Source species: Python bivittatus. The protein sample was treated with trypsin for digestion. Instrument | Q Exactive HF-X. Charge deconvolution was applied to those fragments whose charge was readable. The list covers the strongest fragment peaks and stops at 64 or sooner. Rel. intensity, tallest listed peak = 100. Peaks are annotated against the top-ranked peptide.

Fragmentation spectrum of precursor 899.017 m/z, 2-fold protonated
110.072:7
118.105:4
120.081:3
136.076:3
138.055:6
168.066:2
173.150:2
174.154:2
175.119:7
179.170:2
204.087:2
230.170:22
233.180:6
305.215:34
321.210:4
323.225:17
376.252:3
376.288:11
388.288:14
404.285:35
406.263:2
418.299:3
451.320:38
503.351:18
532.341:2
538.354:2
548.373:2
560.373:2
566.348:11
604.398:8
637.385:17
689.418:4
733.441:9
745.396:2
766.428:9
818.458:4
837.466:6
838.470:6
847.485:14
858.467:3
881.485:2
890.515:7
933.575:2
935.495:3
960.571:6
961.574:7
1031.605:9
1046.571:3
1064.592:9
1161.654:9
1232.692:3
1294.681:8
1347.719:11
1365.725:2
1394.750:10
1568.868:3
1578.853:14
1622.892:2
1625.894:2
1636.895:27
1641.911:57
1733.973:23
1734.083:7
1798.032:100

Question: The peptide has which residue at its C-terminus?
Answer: Residue: lysine (K).

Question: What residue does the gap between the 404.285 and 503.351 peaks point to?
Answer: The residue mass of valine (V) is 99.068, which matches the gap of 99.066.

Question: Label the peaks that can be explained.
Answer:
* 451.320 = y(1) +K[TMTpro]
* 566.348 = y(2) +D
* 637.385 = y(3) +A
* 766.428 = y(4) +E
* 837.466 = y(5) +A
* 1064.592 = y(7) +NL
* 1294.681 = y(9) +TE
* 404.285 = b(1) +[TMTpro]-V
* 503.351 = b(2) +V
* 604.398 = b(3) +T
* 733.441 = b(4) +E
* 847.485 = b(5) +N
* 960.571 = b(6) +L
* 1031.605 = b(7) +A
* 1046.571 = y(7)-H2O
* 376.288 = a(1)
* 305.215 = intact tag
* 961.574 = b(6) iso1

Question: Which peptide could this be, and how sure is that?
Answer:
* [TMTpro]-VVTENLAEADK[TMTpro], probability 0.99

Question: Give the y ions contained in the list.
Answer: y1, y2, y3, y4, y5, y7 and y9.

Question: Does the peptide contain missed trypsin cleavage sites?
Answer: No site was missed.